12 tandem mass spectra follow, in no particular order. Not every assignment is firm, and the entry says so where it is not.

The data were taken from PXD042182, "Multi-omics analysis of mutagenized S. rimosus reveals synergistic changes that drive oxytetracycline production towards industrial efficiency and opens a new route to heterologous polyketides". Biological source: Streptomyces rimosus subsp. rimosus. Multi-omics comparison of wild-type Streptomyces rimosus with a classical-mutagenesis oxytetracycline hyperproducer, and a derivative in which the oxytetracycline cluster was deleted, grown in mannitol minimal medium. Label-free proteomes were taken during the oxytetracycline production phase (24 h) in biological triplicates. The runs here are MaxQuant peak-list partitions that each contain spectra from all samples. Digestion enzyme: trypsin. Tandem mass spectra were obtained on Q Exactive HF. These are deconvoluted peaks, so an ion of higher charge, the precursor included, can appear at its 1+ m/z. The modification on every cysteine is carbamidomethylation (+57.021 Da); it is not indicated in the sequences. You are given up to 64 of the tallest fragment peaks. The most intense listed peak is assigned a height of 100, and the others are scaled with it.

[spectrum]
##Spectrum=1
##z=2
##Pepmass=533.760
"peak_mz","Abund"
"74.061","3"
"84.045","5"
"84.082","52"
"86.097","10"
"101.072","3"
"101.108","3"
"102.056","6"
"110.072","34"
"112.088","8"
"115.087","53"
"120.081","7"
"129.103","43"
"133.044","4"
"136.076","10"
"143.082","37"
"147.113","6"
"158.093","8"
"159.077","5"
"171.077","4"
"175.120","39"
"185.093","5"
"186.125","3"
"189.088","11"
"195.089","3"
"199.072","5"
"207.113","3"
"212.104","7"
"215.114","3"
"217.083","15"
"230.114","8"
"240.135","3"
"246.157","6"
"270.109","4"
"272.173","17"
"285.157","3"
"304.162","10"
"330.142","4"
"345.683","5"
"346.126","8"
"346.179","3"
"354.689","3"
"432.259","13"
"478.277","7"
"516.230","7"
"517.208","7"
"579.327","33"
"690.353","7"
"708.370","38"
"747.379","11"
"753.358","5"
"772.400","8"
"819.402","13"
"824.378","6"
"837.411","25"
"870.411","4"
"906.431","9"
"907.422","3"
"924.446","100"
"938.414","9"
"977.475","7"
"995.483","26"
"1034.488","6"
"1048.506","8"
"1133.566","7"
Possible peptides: {"KNCADFGVR": "moderate"}
Neutral mass: 1065.505 Da
Peaks accounted for:
imm K-NH3: 84.082
a1: 101.108
imm R-NH3: 112.088
imm F: 120.081
imm C(cam): 133.044
y1-NH3: 158.093
y1: 175.120
y4: 478.277
y7: 824.378
y8: 938.414

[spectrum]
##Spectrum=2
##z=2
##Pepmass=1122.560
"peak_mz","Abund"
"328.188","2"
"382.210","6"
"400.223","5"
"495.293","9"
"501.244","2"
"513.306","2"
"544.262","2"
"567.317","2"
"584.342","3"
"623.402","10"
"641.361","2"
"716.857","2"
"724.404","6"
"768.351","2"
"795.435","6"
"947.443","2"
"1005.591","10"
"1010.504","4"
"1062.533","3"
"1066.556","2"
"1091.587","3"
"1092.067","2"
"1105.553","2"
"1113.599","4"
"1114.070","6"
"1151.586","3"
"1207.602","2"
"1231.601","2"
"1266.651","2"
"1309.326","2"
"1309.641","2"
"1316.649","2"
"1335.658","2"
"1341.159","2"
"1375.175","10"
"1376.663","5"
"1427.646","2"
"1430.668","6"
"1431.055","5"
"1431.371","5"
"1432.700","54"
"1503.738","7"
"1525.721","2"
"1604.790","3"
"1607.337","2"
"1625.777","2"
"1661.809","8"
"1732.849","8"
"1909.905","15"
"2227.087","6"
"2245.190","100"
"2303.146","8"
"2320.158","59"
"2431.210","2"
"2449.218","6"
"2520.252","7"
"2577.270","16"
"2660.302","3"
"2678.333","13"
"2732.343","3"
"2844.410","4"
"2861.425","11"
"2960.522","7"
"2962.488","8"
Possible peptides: {"AKAIEAGDDVTEAYVKAMYAK": "very weak"}
Neutral mass: 2243.105 Da
Peaks accounted for:
b5-H2O: 495.293
b5: 513.306
b6-NH3: 567.317
b6: 584.342
b7: 641.361
precursor-NH3^2: 1114.070
b16: 1661.809
b17: 1732.849

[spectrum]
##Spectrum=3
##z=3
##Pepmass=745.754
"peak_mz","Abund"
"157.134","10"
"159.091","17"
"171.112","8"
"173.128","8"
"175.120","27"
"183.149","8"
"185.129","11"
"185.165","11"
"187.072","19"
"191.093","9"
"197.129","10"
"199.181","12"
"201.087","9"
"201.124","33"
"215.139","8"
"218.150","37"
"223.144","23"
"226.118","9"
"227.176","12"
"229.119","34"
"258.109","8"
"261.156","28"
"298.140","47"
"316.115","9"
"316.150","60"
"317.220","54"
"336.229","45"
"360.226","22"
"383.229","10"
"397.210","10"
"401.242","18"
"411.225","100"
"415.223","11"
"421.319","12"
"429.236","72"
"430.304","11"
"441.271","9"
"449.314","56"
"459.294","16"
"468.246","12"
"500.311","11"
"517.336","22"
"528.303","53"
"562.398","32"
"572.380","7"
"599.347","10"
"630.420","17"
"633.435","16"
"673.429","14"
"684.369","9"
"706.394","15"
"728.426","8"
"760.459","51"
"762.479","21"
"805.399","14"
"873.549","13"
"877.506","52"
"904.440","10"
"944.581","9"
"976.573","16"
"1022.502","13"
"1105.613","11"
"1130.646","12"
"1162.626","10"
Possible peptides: not identified
Neutral mass: 2234.240 Da

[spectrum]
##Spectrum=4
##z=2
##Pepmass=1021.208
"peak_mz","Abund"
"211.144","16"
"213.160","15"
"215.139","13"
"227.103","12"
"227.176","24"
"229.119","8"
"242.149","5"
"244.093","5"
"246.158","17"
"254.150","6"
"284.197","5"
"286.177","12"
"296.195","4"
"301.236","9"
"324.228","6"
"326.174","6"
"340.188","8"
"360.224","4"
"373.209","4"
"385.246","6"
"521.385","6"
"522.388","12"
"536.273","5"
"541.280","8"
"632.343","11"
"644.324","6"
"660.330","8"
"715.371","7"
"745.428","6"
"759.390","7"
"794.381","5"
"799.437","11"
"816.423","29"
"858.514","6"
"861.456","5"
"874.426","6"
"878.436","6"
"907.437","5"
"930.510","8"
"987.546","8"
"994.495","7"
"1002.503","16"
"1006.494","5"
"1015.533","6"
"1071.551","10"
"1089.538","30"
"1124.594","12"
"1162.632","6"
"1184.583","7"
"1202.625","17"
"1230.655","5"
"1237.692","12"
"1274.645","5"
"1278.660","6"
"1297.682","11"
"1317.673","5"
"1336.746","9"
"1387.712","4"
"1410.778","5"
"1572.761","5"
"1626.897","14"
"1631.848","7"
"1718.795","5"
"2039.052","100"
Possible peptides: unknown
Neutral mass: 2040.401 Da

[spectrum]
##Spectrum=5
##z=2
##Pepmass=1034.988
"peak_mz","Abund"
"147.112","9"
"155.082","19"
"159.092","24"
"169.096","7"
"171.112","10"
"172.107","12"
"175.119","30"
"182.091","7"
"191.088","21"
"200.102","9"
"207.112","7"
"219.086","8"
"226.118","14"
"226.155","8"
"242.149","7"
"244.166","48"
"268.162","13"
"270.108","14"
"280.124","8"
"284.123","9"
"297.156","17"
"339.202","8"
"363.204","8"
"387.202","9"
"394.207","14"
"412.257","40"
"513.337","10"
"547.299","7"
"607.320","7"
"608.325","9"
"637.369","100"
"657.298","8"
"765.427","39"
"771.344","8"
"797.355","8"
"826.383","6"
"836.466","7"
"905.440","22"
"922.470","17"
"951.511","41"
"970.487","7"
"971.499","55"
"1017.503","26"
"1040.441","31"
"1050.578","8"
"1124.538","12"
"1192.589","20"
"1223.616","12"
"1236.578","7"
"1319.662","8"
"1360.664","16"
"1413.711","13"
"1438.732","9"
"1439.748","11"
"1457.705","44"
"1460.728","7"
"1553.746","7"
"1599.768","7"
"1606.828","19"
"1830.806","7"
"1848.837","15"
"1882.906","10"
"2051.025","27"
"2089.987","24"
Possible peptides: {"WPGEGEPAEAAEAQVPFAGR": "weak"}
Neutral mass: 2067.961 Da
Peaks accounted for:
imm W: 159.092
y1: 175.119
y5: 547.299
y14: 1413.711
y16: 1599.768
y19: 1882.906

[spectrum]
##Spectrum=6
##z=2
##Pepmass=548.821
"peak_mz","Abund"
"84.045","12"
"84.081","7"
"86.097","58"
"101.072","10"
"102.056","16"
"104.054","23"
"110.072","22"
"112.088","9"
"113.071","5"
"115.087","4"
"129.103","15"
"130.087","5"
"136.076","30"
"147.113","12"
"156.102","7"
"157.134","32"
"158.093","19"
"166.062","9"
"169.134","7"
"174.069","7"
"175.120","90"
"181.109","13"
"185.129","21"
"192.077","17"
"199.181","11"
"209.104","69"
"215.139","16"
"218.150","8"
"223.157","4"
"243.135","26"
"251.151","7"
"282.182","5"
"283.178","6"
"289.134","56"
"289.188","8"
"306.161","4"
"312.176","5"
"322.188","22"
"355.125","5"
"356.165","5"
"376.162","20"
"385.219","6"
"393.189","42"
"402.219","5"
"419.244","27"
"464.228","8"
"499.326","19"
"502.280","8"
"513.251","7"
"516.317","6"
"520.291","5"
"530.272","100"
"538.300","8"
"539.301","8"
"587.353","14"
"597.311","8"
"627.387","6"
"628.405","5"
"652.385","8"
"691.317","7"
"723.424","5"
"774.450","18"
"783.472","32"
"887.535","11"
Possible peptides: {"AHIFGAPLAAK isolated at M+1": "strong"}
Neutral mass: 1095.627 Da (M+1 peak)
Order not shown by the fragments: A1-H2, G5-A6, P7-L8
Peaks accounted for:
imm K-NH3: 84.081
imm L/I: 86.097
imm H: 110.072
y1-H2O: 129.103
y1-NH3: 130.087
y1: 147.113
a2: 181.109
b2: 209.104
y2: 218.150
internal-APL: 282.182
y3: 289.188
b3: 322.188
y5: 499.326
b6: 597.311
y7: 627.387
y8: 774.450
y9: 887.535

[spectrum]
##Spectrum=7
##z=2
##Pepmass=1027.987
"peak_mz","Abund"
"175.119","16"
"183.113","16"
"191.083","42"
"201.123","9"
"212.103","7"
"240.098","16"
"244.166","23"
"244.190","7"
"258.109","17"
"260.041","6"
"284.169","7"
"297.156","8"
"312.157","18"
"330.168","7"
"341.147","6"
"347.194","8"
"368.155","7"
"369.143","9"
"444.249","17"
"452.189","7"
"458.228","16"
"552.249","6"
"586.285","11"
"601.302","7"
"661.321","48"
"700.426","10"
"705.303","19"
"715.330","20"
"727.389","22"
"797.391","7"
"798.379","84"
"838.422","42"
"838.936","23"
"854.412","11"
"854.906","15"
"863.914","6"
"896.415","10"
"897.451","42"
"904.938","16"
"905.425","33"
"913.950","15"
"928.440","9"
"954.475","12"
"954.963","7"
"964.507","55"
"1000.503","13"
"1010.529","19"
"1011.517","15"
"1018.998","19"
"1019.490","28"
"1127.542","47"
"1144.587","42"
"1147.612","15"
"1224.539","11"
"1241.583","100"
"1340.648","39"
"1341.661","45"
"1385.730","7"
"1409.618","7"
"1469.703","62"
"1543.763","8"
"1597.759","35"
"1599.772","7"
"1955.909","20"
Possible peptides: no confident match
Neutral mass: 2053.959 Da

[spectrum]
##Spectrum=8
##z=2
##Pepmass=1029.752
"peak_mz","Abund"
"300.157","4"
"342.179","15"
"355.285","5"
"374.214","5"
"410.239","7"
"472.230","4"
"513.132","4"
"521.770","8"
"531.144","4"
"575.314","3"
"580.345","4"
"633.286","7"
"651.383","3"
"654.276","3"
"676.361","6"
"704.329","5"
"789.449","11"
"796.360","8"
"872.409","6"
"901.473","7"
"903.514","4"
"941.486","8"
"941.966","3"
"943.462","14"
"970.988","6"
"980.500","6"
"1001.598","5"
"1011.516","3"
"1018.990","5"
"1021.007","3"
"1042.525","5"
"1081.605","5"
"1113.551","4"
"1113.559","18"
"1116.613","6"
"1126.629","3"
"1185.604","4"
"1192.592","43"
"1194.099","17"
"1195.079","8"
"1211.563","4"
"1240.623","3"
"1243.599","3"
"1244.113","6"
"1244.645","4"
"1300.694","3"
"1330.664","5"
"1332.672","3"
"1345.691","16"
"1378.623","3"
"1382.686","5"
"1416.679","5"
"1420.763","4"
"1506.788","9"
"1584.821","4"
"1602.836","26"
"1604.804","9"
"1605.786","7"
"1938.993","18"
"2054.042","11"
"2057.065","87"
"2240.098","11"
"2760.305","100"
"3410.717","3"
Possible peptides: not identified
Neutral mass: 2057.489 Da

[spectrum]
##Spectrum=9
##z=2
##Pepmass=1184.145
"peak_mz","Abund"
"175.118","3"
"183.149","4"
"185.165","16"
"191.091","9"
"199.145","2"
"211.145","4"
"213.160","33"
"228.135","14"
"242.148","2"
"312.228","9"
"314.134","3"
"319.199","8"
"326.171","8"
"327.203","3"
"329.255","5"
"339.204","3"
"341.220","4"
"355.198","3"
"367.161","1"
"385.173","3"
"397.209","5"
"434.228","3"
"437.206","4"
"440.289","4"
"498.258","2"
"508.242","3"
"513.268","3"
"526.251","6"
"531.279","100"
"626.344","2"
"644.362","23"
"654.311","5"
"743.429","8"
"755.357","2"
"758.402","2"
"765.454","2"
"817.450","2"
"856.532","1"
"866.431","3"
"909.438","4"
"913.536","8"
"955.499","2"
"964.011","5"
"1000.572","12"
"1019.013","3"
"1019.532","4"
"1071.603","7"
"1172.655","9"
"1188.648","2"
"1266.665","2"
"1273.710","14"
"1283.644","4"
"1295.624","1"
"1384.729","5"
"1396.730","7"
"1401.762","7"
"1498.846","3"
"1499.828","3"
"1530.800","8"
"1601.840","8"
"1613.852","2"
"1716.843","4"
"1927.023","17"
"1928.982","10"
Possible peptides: not identified
Neutral mass: 2366.275 Da

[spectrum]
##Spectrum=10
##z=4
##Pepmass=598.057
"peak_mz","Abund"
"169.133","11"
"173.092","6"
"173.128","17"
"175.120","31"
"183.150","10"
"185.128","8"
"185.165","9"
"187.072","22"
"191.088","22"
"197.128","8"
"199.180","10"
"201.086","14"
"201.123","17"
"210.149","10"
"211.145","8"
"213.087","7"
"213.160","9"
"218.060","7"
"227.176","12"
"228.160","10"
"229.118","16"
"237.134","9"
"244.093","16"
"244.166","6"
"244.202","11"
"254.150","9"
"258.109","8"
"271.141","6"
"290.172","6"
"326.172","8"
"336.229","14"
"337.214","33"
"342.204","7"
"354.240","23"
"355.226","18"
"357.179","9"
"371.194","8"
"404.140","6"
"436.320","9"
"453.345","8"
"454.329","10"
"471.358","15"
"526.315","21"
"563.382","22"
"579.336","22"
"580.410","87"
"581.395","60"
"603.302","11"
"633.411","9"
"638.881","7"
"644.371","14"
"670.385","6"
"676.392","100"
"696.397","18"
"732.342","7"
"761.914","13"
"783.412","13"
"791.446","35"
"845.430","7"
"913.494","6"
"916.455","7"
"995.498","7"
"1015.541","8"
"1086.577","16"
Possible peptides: {"EAIDAGATVATHLFNAMPPLGHR": "weak"}
Neutral mass: 2388.199 Da
Peaks accounted for:
a2: 173.092
y1: 175.120
b2: 201.086
y5^2: 290.172
y5: 579.336
y6: 676.392

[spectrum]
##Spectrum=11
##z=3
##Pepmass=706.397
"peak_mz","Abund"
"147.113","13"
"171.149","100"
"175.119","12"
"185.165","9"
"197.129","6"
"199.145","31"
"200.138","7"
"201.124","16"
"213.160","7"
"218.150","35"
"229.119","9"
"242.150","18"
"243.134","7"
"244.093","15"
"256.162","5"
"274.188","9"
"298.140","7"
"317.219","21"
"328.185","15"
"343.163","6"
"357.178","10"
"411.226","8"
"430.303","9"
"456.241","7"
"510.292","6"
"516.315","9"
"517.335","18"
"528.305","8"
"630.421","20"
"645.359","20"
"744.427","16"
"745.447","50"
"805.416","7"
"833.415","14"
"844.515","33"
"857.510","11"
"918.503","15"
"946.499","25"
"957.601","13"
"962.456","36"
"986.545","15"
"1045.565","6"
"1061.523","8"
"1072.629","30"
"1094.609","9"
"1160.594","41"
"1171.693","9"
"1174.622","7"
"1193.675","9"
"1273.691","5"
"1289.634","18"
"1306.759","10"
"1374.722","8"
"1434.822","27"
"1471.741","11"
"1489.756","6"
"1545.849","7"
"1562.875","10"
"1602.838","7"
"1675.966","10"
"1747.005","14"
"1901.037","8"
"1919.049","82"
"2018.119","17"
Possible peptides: unknown
Neutral mass: 2116.169 Da

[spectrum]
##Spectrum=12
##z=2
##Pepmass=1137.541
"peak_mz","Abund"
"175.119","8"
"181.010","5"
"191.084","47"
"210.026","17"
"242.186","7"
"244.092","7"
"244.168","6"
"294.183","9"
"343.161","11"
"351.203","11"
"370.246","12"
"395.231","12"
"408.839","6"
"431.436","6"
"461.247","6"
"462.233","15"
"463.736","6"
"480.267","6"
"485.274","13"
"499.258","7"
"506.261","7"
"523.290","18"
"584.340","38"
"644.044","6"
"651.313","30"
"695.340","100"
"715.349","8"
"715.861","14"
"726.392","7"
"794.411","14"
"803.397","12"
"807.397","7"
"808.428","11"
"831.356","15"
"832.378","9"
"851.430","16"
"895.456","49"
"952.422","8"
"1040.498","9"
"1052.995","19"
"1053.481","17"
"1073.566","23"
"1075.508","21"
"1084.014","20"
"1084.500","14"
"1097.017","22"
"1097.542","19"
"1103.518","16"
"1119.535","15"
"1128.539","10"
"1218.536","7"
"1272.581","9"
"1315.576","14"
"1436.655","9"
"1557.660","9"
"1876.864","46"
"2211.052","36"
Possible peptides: no reliable match
Neutral mass: 2273.067 Da